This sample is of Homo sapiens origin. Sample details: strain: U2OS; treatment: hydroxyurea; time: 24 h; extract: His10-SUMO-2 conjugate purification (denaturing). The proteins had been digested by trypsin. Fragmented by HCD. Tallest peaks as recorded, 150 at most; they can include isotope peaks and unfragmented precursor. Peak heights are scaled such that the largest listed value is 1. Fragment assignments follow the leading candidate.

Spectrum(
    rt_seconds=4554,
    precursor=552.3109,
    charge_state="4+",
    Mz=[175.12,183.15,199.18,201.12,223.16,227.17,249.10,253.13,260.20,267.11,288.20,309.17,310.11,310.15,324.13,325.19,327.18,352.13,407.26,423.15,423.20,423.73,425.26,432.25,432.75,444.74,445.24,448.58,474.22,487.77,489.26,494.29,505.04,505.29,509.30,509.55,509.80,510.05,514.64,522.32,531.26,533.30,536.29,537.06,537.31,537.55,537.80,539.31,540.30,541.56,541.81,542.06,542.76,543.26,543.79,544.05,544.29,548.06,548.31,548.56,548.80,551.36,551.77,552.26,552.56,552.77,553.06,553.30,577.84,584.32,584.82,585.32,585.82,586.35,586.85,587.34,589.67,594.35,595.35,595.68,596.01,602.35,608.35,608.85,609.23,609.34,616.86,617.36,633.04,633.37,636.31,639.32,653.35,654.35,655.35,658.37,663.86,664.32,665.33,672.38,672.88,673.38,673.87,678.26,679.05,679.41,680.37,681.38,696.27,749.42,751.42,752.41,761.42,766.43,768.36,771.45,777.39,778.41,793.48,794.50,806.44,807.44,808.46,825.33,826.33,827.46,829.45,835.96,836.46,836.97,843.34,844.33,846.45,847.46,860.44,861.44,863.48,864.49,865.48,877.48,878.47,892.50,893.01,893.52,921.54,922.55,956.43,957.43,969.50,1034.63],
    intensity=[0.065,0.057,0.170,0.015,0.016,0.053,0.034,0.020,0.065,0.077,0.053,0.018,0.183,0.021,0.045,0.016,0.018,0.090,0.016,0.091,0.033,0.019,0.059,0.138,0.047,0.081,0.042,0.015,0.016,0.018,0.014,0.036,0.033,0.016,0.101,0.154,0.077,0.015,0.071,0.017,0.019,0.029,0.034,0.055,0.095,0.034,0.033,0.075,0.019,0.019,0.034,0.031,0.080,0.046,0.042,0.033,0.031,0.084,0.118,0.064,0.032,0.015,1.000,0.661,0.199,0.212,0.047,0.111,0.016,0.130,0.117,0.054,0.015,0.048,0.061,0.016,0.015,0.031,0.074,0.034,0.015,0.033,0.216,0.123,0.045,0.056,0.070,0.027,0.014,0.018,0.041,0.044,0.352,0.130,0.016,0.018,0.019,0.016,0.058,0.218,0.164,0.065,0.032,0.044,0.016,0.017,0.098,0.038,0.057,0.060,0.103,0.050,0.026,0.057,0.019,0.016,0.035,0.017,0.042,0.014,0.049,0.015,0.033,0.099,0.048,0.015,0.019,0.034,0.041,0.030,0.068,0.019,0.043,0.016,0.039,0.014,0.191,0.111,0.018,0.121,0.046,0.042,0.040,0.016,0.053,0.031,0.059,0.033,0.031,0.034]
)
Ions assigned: 175.12: y1, 288.20: y2, 310.11: b2, 325.19: int PLN, 327.18: y5^2, 423.20: b3, 423.73: y7-NH3^2, 425.26: y3, 432.25: y7^2, 432.75: y7^2 iso1, 448.58: b11^3, 487.77: y8-NH3^2, 509.30: y17^4, 509.55: y17^4 iso1, 509.80: y17^4 iso2, 510.05: y17^4 iso3, 514.64: y13^3, 536.29: b4, 539.31: y4, 548.06: precursor-NH3^4, 548.31: precursor-NH3^4 iso1, 548.56: precursor-NH3^4 iso2, 595.35: y15^3, 595.68: y15^3 iso1, 596.01: y15^3 iso2, 608.35: b10^2, 608.85: b10^2 iso1, 609.34: b10^2 iso2, 633.04: y16^3, 636.31: y5-NH3, 653.35: y5, 654.35: y5 iso1, 655.35: y5 iso2, 663.86: b11-NH3^2, 665.33: b5, 672.38: b11^2, 672.88: b11^2 iso1, 673.38: b11^2 iso2, 749.42: y6-NH3, 766.43: y6, 771.45: y13^2, 778.41: b6, 827.46: y14-NH3^2, 835.96: y14^2, 836.46: y14^2 iso1, 846.45: y7-NH3, 863.48: y7, 864.49: y7 iso1, 892.50: y15^2, 893.01: y15^2 iso1, 893.52: y15^2 iso2
First choice: [+43.0058]-EHILELRPAIQPLNNHIR
Confidence in the match: almost certain, 99%
Modifications: carbamylation on the N-terminus; Monoisotopic mass: 2205.2131 Da; Precursor mass error: +0.6 ppm; Share of listed intensity explained: 38%; Backbone bonds with an ion: 14 of 17; Source protein: Fibrillin-2 (FBN2, P35556); Taxon: Homo sapiens; Observed mass: 2205.214 Da